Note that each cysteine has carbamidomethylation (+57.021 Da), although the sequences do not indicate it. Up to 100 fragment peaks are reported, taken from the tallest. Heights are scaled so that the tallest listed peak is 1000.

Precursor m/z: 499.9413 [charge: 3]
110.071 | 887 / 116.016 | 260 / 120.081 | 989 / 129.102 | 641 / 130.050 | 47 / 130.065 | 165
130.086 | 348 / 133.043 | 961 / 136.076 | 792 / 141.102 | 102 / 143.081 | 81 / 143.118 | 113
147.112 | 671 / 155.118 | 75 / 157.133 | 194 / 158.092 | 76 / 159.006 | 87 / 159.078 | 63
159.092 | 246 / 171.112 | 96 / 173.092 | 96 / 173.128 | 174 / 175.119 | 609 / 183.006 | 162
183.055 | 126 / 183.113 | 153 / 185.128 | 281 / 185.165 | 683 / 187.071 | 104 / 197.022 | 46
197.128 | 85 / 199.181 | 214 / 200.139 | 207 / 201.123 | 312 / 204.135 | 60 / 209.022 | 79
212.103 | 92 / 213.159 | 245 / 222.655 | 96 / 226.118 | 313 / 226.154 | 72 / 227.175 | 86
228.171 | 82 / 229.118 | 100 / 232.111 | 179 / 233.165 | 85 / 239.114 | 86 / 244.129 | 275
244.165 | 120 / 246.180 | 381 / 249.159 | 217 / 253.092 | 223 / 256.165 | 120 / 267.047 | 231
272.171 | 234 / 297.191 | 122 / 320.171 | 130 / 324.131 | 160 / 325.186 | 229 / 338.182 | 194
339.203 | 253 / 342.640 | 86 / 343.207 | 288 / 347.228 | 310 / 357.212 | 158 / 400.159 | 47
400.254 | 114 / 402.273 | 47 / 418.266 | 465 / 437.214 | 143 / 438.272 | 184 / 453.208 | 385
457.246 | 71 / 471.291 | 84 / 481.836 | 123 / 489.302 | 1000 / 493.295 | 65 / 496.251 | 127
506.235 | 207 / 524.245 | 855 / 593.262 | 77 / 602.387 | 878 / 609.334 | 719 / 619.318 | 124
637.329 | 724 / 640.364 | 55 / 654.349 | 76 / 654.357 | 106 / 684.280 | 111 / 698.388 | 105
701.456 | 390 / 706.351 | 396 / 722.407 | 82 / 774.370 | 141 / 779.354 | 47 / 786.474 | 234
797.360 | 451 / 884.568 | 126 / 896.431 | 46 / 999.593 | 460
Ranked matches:
* SLHDALCVLAATVK: 99%
Chemical formula: C65H112N18O20S | Matched intensity: 53% | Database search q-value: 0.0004 | Measured neutral mass: 1496.802 Da
Identified fragments:
y5 489.30
immonium C(cam) 133.04
immonium H 110.07
y6 602.39
b5 524.25
b6 637.33
a6 609.33
y1 147.11
y1-H2O 129.10
y4 418.27
b7 797.36
y7 701.46
b4 453.21
y2 246.18
y1-NH3 130.09
int. AAT-H2O 226.12
b2 201.12
y3 347.23
int. AAT 244.13
b5-H2O 506.24
b3 338.18
a2 173.13
int. HDA 324.13
int. LAAT 357.21
b2-H2O 183.11
int. LHDA 437.21
b3-H2O 320.17
b9-H2O 2+ 496.25
b6-H2O 619.32
int. LAA 256.17
y4-H2O 400.25
y5-H2O 471.29
y2-H2O 228.17
b7-H2O 779.35
b8 896.43

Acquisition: The study covers Spodoptera frugiperda and Trichoplusia ni. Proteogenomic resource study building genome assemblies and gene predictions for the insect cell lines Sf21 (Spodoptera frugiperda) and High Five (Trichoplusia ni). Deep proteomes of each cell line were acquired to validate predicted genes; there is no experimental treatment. Protein cleavage by trypsin. Peaks come from MaxQuant's processed lists, in which most multiply charged fragments are given as 1+.